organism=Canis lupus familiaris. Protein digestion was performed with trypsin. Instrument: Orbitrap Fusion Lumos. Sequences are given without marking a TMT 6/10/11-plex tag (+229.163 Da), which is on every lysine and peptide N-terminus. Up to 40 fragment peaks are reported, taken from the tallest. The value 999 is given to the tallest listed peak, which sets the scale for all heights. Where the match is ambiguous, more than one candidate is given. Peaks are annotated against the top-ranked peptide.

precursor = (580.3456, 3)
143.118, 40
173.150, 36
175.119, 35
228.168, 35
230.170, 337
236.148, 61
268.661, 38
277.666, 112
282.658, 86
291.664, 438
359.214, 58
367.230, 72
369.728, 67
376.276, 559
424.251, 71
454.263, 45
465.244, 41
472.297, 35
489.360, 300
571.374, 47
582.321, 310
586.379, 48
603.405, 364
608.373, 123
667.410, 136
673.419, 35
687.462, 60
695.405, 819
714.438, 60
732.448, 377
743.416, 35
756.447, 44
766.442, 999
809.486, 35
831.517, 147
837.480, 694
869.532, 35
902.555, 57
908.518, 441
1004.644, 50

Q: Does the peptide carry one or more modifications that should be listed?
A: No modifications to list.

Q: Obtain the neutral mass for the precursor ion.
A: 1738.015 Da = 3 × (m/z − 1.00728).

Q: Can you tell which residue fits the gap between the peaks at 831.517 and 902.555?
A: Gap of 71.038 observed, consistent with residue mass 71.037 for alanine (A).

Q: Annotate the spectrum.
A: 376.276 [y(1) +K], 489.360 [y(2) +L], 603.405 [y(3) +N], 732.448 [y(4) +E], 831.517 [y(5) +V], 902.555 [y(6) +A], 367.230 [b(1) +H], 454.263 [b(2) +S], 582.321 [b(3) +Q], 291.664 [b(3) 2+], 695.405 [b(4) +L], 766.442 [b(5) +A], 837.480 [b(6) +A], 908.518 [b(7) +A], 586.379 [y(3)-NH3], 714.438 [y(4)-H2O], 282.658 [b(3)-H2O 2+], 667.410 [a(4)], 809.486 [a(6)], 230.170 [whole tag]

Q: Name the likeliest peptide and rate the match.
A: HSQLAAAVENLK, 99%